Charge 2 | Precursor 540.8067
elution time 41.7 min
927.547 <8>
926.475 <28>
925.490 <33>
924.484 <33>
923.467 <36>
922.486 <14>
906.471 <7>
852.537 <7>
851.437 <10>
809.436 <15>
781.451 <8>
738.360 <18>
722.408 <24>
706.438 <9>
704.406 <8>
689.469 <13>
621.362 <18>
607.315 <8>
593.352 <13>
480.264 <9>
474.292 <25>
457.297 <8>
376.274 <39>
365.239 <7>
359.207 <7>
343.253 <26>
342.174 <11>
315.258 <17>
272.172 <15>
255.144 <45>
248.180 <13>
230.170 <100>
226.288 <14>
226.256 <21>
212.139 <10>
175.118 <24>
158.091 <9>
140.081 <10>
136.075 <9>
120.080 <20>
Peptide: [+229.1629]-LMFTSPR (confident)
Chemical formula: C46[13C]4H82N11[15N]O12S | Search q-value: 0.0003 | Measured neutral mass: 1079.599 Da | Order taken from the database: none
Peaks accounted for:
  120.080 F immonium
  158.091 y1-NH3+
  175.118 y1+
  230.170 cleaved tag
  255.144 y2-NH3+
  272.172 y2+
  315.258 a1+
  342.174 y3-NH3+
  343.253 b1+
  359.207 y3+
  474.292 b2+
  607.315 y5+
  621.362 b3+
  704.406 b4-H2O+
  722.408 b4+
  738.360 y6+
  781.451 a5+
  809.436 b5+

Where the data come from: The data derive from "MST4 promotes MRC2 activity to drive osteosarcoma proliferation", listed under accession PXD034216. Sample from Homo sapiens. Sample conditions: strain: SaOS-2; material: osteosarcoma cells; tmt mix: MST4 overexpression and empty vector control, three replicates each. Cleavage enzyme: trypsin. MS/MS on Orbitrap Fusion, fragmentation by HCD.